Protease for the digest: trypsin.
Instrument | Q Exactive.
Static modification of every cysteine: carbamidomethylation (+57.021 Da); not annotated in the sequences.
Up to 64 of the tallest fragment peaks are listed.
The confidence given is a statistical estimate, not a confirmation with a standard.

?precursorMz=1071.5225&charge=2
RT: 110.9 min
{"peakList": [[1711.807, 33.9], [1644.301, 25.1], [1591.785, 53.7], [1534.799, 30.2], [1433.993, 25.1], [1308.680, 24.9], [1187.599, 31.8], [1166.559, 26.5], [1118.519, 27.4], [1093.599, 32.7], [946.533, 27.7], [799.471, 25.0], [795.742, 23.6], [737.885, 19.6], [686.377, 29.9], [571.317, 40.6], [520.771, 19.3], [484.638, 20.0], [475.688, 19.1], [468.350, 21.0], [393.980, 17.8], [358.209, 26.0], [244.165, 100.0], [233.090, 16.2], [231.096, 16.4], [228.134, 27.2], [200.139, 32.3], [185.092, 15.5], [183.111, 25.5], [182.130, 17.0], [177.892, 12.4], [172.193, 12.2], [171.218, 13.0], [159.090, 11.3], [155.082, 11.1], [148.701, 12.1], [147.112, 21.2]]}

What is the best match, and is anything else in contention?
QVYCGPESQFFLTNLNPK, probability 0.99

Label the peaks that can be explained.
244.165 y2 | 1591.785 y14 | 1093.599 y9 | 200.139 a2 | 1534.799 y13 | 686.377 y6 | 946.533 y8 | 228.134 b2 | 358.209 y3 | 799.471 y7 | 1308.680 y11 | 147.112 y1 | 155.082 internal-GP

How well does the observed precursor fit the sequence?
By calculation the m/z is 1071.5199, which means an error of +2.5 ppm.